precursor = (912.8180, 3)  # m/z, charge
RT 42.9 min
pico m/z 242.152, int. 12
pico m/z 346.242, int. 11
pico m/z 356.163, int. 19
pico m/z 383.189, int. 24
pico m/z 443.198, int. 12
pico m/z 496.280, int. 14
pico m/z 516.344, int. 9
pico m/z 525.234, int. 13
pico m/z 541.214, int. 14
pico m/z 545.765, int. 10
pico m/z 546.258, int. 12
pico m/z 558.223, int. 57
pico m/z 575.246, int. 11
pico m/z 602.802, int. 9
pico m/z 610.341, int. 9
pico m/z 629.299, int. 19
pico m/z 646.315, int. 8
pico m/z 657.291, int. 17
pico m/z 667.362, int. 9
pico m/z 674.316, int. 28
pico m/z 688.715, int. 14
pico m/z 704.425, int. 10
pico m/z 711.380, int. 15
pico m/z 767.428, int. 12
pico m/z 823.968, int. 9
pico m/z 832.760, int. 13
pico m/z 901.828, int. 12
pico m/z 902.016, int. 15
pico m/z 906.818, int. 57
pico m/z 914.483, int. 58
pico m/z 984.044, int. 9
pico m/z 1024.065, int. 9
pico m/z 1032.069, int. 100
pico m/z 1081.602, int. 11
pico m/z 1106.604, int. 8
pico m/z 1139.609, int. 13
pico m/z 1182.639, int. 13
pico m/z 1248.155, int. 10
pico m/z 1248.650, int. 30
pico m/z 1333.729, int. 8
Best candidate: QLMSDVPYGVLLSGGLDSSITSAVAKK
Reliability: 99%
Other candidates: nothing close
Mods: none
Formula: C120H202N30O40S
Monoisotopic mass: 2735.4415 Da
Mass error: -3.4 ppm
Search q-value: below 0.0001
Precursor neutral mass: 2735.432 Da
Fragment matches: 1032.069 y21^2 | 906.818 prec-H2O^3 | 558.223 b5-NH3 | 1248.650 y25^2 iso1 | 674.316 b6 | 356.163 b3-NH3 | 657.291 b6-NH3 | 902.016 y19^2 | 1182.639 y24^2 | 767.428 y16^2 | 443.198 b4-NH3 | 242.152 b2 | 346.242 y3 | 1081.602 y22^2 | 575.246 b5 | 1248.155 y25^2 | 704.425 y7 | 610.341 y12^2 | 516.344 y5 | 823.968 y17^2 | 667.362 y14^2 | 1333.729 y14 | 1106.604 y11

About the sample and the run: The sample was taken from Flavobacterium sp. F52. Sample conditions: material: whole cells; medium: minimal A medium with glucose. Protein digestion was performed with trypsin. Instrument for these spectra: Orbitrap Fusion.